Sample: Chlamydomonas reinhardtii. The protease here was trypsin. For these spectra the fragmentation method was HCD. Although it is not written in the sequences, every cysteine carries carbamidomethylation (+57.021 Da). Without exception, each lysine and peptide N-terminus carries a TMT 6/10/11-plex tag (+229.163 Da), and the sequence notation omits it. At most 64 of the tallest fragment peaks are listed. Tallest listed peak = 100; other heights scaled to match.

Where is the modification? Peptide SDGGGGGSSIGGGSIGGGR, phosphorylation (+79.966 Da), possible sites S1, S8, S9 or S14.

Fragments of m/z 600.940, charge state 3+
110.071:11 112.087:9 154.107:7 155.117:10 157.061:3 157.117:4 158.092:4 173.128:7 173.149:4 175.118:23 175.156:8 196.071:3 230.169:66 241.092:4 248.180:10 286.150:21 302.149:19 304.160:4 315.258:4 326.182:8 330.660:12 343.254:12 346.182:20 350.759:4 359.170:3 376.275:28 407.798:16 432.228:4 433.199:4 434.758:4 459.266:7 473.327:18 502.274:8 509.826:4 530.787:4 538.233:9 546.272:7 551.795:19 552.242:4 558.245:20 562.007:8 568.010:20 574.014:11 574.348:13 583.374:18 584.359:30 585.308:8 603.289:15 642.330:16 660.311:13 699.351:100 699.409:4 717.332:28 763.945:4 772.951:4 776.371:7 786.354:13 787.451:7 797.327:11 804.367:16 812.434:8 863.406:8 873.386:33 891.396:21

Site: S14. Peptide: SDGGGGGSSIGGGS[Phospho]IGGGR. A modification at S14 accounts for y9 at 797.327 and b9 at 891.396, whereas one at S9 does not. Supporting ion data: y9 at 797.327, b8 at 804.367 and b9 at 891.396. Fit: S14, not S8. Agreement with b7 at 717.332, b8 at 804.367 and b9 at 891.396 is found for S14 but not for S1.

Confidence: 99%
Peak assignments: 699.351 (y9-H3PO4); 230.169 (cleaved tag); 873.386 (b9-H2O); 717.332 (b7); 175.118 (y1); 891.396 (b9); 346.182 (y4); 642.330 (y8-H3PO4); 804.367 (b8); 603.289 (b5); 660.311 (b6); 786.354 (b8-H2O); 797.327 (y9); 112.087 (immonium R-NH3); 812.434 (y10-H3PO4); 863.406 (a9); 585.308 (y7-H3PO4); 459.266 (y5); 776.371 (a8); 546.272 (b4); 432.228 (b2); 158.092 (y1-NH3)